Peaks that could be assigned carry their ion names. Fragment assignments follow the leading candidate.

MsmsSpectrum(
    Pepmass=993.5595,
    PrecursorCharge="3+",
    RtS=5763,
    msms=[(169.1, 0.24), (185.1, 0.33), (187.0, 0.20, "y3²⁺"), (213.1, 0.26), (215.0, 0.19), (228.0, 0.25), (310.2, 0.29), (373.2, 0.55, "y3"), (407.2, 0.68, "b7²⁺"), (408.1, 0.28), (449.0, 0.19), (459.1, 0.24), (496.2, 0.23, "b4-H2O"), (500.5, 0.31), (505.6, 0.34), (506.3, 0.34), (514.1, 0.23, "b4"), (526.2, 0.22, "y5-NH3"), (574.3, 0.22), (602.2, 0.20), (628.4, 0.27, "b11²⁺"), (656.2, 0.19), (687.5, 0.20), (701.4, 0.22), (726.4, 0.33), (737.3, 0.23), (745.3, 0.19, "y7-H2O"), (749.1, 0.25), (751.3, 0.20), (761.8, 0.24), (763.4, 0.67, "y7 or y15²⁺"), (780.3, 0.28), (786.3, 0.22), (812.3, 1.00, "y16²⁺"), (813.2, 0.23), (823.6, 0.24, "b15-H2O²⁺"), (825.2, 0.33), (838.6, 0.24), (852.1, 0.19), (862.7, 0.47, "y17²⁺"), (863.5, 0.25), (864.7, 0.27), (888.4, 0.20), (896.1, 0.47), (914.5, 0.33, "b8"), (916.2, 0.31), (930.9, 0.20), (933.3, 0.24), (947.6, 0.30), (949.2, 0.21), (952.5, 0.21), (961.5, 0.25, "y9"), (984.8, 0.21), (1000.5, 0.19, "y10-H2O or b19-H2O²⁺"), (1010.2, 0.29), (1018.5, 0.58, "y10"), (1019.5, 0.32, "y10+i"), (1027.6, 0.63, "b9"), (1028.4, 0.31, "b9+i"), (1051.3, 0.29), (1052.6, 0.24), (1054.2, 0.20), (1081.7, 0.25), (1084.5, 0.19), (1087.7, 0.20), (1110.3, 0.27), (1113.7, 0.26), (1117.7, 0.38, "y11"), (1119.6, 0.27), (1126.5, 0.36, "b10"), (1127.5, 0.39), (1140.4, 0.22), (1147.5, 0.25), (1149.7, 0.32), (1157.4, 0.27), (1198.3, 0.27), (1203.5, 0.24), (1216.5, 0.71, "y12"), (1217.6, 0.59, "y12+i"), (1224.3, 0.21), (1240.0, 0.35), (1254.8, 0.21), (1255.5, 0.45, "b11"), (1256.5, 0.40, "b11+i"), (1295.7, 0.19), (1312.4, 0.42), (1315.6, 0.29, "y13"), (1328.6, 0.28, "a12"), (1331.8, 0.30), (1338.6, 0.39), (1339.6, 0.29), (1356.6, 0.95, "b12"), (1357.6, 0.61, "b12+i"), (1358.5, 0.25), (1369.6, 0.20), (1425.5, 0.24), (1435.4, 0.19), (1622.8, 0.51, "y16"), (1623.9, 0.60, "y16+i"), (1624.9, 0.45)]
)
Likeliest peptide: REEVEAVTIVETPPLVVVGVVGYVATPR
Confidence: firm, 99%
Next best: none found
Modified residues: none; Molecular formula: C135H224N34O41; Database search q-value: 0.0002; Protein match: Ribosomal protein uL3-like (RPL3L, Q92901); Residues: 70-97; Protein's organism: Homo sapiens; Measured neutral mass: 2977.657 Da; Residues whose order the peaks leave open: R1-V4, E5-V7, P13-L15, V20-A25, T26-R28

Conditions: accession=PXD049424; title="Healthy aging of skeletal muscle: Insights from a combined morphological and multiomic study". organism=Homo sapiens. Sample details: material: skeletal muscle biopsy; clinical group: healthy (no neuromuscular disorder); extract: whole tissue protein lysate, tryptic digest. Protein digestion was performed with trypsin. Tandem mass spectra were obtained on Orbitrap Fusion Lumos by means of HCD fragmentation. Expect fragment mass errors of up to 0.5 m/z.